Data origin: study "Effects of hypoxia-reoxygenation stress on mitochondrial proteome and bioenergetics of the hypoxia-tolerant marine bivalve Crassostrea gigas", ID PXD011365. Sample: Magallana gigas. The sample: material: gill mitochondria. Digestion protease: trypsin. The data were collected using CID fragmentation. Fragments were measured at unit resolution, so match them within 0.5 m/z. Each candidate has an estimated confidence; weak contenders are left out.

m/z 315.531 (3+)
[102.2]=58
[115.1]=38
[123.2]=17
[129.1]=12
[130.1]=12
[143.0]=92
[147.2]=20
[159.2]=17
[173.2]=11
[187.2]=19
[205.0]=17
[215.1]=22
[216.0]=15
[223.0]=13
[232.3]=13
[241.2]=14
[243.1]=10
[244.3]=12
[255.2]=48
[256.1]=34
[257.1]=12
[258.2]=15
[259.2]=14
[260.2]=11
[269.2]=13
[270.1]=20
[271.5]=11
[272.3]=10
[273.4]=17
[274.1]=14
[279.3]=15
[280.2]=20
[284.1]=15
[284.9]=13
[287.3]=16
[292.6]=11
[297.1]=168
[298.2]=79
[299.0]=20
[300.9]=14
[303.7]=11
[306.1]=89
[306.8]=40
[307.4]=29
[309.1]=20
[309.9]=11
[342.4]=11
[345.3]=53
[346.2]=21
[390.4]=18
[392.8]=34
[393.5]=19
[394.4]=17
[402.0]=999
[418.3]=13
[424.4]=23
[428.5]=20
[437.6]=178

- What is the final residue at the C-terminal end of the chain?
  K (lysine).

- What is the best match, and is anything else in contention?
  AALTALKEK
Confidence: strong, 95%
Alternative assignments: -

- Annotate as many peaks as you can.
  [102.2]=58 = ?
[115.1]=38 = a_2
[123.2]=17 = ?
[129.1]=12 = ?
[130.1]=12 = ?
[143.0]=92 = b_2
[147.2]=20 = y_1
[159.2]=17 = ?
[173.2]=11 = ?
[187.2]=19 = ?
[205.0]=17 = ?
[215.1]=22 = ?
[216.0]=15 = ?
[223.0]=13 = ?
[232.3]=13 = ?
[241.2]=14 = ?
[243.1]=10 = ?
[244.3]=12 = ?
[255.2]=48 = ?
[256.1]=34 = ?
[257.1]=12 = ?
[258.2]=15 = ?
[259.2]=14 = ?
[260.2]=11 = ?
[269.2]=13 = ?
[270.1]=20 = ?
[271.5]=11 = ?
[272.3]=10 = ?
[273.4]=17 = ?
[274.1]=14 = ?
[279.3]=15 = ?
[280.2]=20 = ?
[284.1]=15 = ?
[284.9]=13 = ?
[287.3]=16 = ?
[292.6]=11 = ?
[297.1]=168 = ?
[298.2]=79 = ?
[299.0]=20 = ?
[300.9]=14 = ?
[303.7]=11 = ?
[306.1]=89 = ?
[306.8]=40 = ?
[307.4]=29 = ?
[309.1]=20 = ?
[309.9]=11 = ?
[342.4]=11 = ?
[345.3]=53 = y_6^2+
[346.2]=21 = ?
[390.4]=18 = ?
[392.8]=34 = ?
[393.5]=19 = ?
[394.4]=17 = ?
[402.0]=999 = y_7^2+
[418.3]=13 = ?
[424.4]=23 = ?
[428.5]=20 = ?
[437.6]=178 = y_8^2+